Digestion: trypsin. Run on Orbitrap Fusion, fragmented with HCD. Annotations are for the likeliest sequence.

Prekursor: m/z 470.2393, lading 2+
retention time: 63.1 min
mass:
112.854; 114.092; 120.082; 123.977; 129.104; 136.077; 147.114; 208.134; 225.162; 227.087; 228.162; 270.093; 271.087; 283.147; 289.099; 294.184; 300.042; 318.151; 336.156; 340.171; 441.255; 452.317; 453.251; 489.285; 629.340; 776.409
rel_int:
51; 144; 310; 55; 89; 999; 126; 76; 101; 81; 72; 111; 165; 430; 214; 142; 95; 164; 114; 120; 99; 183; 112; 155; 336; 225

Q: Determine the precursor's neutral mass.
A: The value is 938.464 Da, the product of (m/z − 1.00728) and 2.

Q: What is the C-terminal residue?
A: K (lysine).

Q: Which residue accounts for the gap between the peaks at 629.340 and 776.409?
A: Gap of 147.069 observed, consistent with residue mass 147.068 for phenylalanine (F).

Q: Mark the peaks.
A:
m/z 147.114: y1 +K
m/z 294.184: y2 +F
m/z 441.255: y3 +F
m/z 629.340: y5 +ST
m/z 776.409: y6 +F
m/z 129.104: y1-H2O
m/z 283.147: a2
m/z 120.082: imm F
m/z 136.077: imm Y

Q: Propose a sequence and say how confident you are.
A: YFSTFFK (confidence 0.98)

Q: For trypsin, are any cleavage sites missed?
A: Zero missed sites.